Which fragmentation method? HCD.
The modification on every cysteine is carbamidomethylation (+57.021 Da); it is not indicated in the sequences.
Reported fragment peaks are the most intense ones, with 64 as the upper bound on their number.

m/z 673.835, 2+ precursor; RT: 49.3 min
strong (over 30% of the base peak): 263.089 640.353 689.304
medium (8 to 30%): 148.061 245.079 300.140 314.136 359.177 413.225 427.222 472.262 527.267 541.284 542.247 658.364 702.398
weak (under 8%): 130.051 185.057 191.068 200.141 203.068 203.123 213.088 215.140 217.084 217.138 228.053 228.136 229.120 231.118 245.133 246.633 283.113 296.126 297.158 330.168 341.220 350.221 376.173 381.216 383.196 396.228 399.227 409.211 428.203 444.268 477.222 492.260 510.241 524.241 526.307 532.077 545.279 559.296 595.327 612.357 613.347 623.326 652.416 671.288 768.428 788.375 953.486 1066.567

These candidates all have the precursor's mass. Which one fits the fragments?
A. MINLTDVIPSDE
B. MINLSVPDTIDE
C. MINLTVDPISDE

Answer: B
Matched fragment ions of the b and y series: 5 for A, 11 for B and 5 for C.

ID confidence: very strong, 99%
Labelled peaks: [(130.05, "y1-H2O+"), (148.06, "y1+"), (200.14, "IN-CO internal"), (213.09, "PD internal"), (215.14, "TI internal"), (217.08, "DT internal"), (217.14, "a2+"), (228.14, "IN internal"), (229.12, "ID internal"), (245.08, "y2-H2O+"), (245.13, "b2+"), (263.09, "y2+"), (296.13, "PDT-H2O internal"), (314.14, "PDT internal"), (330.17, "DTI internal"), (341.22, "INL internal"), (359.18, "b3+"), (376.17, "y3+"), (427.22, "PDTI internal"), (444.27, "a4+"), (472.26, "b4+"), (477.22, "y4+"), (541.28, "b5-H2O+"), (542.25, "PDTID internal"), (559.30, "b5+"), (640.35, "b6-H2O+"), (658.36, "b6+"), (671.29, "y6-H2O+"), (689.30, "y6+"), (788.38, "y7+"), (953.49, "b9-H2O+"), (1066.57, "b10-H2O+")]